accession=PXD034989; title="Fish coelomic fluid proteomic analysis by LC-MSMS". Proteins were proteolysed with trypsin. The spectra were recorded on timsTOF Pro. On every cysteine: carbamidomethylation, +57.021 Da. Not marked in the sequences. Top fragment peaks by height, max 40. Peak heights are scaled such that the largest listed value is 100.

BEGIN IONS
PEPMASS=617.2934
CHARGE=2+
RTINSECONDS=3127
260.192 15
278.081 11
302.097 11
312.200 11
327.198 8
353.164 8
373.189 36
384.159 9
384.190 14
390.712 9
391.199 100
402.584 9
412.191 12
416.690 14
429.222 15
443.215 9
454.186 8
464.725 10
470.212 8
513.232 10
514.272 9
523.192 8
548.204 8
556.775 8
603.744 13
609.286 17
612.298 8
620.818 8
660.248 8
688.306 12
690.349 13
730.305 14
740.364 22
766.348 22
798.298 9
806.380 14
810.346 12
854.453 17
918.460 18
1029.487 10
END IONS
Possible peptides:
- WEIDGEIPM[Oxidation]K	high, 99%
Modifications: oxidation on M9
Elemental formula: C55H84N12O18S
Matched intensity: 35%
Bonds covered: 4 of 9
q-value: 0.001
From protein: Selenoprotein Pb (selenop2, A0A9Q9VZW4)
Neutral mass: 1232.572 Da
Order not shown by the fragments: W1-E2, I3-D4, G5-E6, P8-K10
Ion assignments: {"391.199": "y(3)", "373.189": "y(3)-H2O", "918.460": "y(8)", "730.305": "b(6)", "690.349": "y(6)", "302.097": "int. DGE", "1029.487": "y(9)-H2O"}